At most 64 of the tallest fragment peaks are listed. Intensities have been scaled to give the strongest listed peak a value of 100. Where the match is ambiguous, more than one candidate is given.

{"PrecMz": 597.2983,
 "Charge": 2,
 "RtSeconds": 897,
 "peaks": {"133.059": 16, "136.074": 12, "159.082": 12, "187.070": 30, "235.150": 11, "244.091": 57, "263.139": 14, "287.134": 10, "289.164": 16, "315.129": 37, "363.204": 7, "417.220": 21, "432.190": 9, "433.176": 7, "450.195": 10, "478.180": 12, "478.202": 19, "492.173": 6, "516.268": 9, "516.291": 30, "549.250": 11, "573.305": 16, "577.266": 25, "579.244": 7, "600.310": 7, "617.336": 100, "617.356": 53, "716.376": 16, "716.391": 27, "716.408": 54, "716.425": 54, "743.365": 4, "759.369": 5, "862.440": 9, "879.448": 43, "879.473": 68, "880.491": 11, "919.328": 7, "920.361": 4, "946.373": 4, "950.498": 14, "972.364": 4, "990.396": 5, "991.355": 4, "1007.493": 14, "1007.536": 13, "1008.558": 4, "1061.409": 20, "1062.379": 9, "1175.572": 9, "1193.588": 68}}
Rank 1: DAGAYVTVQGGR, 0.99
PTMs: none | Molecular formula: C50H80N16O18 | Theoretical neutral mass: 1192.5836 Da | Share of listed intensity explained: 59% | Cleavages seen: 8 of 11 | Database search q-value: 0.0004
Assigned peaks:
* 136.074 = Y immonium
* 187.070 = b2
* 244.091 = b3
* 263.139 = internal YV
* 287.134 = a4
* 289.164 = y3
* 315.129 = b4
* 417.220 = y4
* 478.202 = b5
* 516.291 = y5
* 577.266 = b6
* 600.310 = y6-NH3
* 617.336 = y6
* 716.408 = y7
* 759.369 = b8-H2O
* 862.440 = y8-NH3
* 879.473 = y8
* 950.498 = y9
* 1007.536 = y10
* 1193.588 = precursor

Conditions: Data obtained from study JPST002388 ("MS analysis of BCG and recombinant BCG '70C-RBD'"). Conditions of this sample: organism: Mycobacterium bovis BCG; medium: Sauton medium; extract: SDS-PAGE gel band, in-gel trypsin digest. Peptides were produced with trypsin as the protease. Instrument for these spectra: TripleTOF 5600.